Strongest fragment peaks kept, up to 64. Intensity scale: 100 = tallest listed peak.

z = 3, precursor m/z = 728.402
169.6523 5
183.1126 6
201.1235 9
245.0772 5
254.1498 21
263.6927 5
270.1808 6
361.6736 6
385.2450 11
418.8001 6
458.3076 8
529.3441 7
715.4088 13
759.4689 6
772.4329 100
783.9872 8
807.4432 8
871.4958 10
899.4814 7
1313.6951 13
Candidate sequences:
1) VTALWGKVNVDEVGGEALGRL 90%
Elemental formula: C97H159N27O30 | Theoretical neutral mass: 2182.1746 Da | Share of listed intensity explained: 73% | Cleavages seen: 7 of 20 | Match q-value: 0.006 | Organism: Homo sapiens | Neutral mass: 2182.184 Da
Annotation:
772.4329,y8
254.1498,b3-H2O
715.4088,y7
385.2450,b4
871.4958,y9
201.1235,b2
458.3076,y4
529.3441,y5
183.1126,b2-H2O
245.0772,internal DE

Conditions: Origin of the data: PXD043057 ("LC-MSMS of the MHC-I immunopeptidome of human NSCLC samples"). Organism(s): Homo sapiens. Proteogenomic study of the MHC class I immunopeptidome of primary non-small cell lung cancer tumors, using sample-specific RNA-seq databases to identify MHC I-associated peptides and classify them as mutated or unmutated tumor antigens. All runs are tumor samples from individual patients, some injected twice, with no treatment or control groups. The sample: material: lung tumor tissue; clinical group: non-small cell lung carcinoma; extract: MHC class I immunoprecipitation (W6/32), eluted peptides. A protease was not used on the sample before the peptides were measured. What were the spectra measured on? orbitrap.